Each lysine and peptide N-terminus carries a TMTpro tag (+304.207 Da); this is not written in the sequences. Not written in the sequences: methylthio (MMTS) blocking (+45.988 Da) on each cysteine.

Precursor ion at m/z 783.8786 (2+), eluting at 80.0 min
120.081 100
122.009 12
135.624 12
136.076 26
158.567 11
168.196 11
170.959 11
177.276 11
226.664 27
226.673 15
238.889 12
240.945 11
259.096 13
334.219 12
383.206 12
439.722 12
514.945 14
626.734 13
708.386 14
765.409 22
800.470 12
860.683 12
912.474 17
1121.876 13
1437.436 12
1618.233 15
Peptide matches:
#1 STSQGFCFNIL [more likely than not]
Neutral mass: 1565.743 Da
Explained peaks:
120.081 F immonium
708.386 b4
765.409 b5
912.474 b6

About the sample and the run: This sample is of Homo sapiens origin. The sample: strain: LNCaP; material: nuclear lysate. Digestion was done with trypsin. The instrument was Orbitrap Exploris 480, and the fragmentation method was HCD.